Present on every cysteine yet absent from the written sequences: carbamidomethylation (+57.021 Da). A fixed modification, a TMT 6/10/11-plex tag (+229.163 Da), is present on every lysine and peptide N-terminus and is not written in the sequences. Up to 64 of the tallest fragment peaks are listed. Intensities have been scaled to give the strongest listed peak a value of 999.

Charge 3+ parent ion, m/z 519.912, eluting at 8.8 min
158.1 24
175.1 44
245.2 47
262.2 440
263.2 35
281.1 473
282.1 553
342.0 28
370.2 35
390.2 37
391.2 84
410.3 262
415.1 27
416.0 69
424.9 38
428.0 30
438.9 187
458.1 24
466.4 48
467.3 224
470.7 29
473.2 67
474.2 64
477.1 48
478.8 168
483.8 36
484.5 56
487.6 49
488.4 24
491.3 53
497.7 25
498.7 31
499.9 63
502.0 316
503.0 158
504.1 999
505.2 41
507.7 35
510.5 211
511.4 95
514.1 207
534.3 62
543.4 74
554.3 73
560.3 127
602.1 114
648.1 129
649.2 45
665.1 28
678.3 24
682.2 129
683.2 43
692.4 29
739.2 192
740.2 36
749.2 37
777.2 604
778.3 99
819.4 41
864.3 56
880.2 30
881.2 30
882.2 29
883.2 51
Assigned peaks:
175.1 y1
554.3 y4
682.2 y5
819.4 y6
410.3 y6++
478.8 y7++
473.2 b2
602.1 b3
739.2 b4
560.3 b7++
692.4 b9++
438.9 y3 or b5++
514.1 parent-H2O+++
683.2 y5 isotope
740.2 b4 isotope
Call: NEEHHQDTYR
Certainty: high, 99%
PTMs: only the fixed ones
Protein: TBC1 domain family, member 22B (Tbc1d22b, Q80VE5)
Position in protein: 257-266
Organism: Mus musculus
Observed mass: 1556.714 Da
Residues the ladder does not order: N1-E2, T8-Y9

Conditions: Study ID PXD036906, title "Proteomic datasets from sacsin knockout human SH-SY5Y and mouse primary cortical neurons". The sample was sourced from Mus musculus. The study asks how loss of sacsin, the protein mutated in the inherited cerebellar ataxia ARSACS, causes cellular deficits. Sacsin knockout and wild type human SH-SY5Y cells and mouse primary cortical neurons were profiled by proteome, phosphoproteome, kinome and surfaceome analyses. The single run here is a TMT-multiplexed primary neuron proteome search result that combines both genotypes. The enzyme used for digestion was trypsin. These are CID spectra. Fragment masses are of low resolution, good to about 0.5 m/z.